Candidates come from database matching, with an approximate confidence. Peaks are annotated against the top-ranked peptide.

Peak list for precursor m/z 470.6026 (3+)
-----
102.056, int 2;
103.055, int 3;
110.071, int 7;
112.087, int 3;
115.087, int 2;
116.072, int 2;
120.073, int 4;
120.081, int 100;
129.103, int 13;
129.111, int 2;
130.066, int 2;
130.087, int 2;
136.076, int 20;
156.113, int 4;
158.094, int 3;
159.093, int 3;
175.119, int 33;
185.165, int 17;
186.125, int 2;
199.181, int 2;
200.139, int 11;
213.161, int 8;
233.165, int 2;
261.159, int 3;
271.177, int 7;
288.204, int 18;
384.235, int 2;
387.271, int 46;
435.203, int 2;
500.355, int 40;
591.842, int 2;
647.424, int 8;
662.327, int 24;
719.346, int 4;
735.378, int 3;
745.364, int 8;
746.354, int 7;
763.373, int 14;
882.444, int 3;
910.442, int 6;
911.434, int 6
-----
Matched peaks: imm. R-17 112.087, imm. F 120.081, imm. Y 136.076, y1-17 158.094, y1 175.119, internal LV-28 185.165, a2 200.139, internal LV 213.161, internal FL-28 233.165, internal FL 261.159, y2-17 271.177, y2 288.204, b3 384.235, y3 387.271, y4 500.355, y5 647.424, b5 662.327, a6 735.378, b6-18 745.364, b6-17 746.354, b6 763.373, a7 882.444, b7 910.442
Proposed peptides:
* NIRYDTFLVIR 99%
Modifications: none
Molecular formula: C65H104N18O17
Calculated monoisotopic mass: 1408.7827 Da
Protein match: VIP36-like protein (Lman2l, P59481)
Species: Mus musculus
Order not fixed by the main ion series: N1-R3, Y4-D5

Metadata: The biological source of the sample is Mus musculus. Protease for the digest: trypsin. MS instrument: Q Exactive.